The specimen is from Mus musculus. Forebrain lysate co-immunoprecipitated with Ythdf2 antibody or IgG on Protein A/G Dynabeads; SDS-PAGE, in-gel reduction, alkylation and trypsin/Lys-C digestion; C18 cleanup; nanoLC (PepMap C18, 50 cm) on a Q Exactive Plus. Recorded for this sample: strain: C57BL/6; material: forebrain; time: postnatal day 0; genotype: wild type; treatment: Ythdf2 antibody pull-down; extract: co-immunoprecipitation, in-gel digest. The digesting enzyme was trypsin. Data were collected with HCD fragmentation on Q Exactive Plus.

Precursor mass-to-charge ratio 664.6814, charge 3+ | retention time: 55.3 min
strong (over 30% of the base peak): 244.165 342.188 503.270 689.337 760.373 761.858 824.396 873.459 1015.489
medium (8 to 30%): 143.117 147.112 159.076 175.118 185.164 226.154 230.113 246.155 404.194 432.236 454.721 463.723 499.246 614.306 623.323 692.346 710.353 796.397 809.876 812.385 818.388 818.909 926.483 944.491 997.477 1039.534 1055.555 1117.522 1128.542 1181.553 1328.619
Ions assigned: 147.11 y_1, 244.17 y_2, 1055.56 y_9, 342.19 b_3, 623.32 b_6, 710.35 b_7, 824.40 b_8, 1181.55 b_11, 1328.62 b_12, 761.86 b_14(2+), 818.39 b_15(2+), 226.15 y_2-H2O, 692.35 b_7-H2O, 404.19 b_8-NH3(2+), 809.88 b_15-NH3(2+), 499.25 int PSSNI
Ranking:
  (cam)-RGAPPSSNIEDFHGLLPK (leaning)